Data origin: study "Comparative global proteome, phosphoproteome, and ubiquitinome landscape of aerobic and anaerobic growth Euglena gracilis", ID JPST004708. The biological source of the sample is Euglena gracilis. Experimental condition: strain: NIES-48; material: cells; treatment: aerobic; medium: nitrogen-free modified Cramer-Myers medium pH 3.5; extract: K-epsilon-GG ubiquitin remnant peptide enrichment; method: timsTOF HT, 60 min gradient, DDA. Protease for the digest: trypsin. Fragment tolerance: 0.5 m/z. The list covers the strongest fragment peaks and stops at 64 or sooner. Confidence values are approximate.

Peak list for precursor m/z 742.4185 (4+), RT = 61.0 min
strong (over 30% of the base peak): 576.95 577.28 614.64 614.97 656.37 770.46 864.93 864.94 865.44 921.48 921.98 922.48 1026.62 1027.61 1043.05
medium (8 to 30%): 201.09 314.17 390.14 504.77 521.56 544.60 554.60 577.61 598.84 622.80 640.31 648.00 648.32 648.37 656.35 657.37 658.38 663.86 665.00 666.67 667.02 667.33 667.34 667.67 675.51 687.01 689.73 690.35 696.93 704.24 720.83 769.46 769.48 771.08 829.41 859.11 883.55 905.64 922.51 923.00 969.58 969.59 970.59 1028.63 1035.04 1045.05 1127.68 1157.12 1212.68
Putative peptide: MRVSEVFHARLSMLAIVGSILPELLGK
Probability: 0.90
Modified residues: none; Chemical formula: C134H228N36O35S2; Theoretical neutral mass: 2965.6609 Da; Share of listed intensity explained: 43%; Neutral mass: 2965.645 Da
Assignments:
y6	656.37
y7	769.46
y9	969.58
y10	1026.62
b11++	663.86
b14++	829.41
b15++	865.44
b15+++	577.28
b16++	921.48
b16+++	614.64
b17+++	648.00
b18+++	667.02
b19++	1043.05
y6 isotope	657.37
y10 isotope	1027.61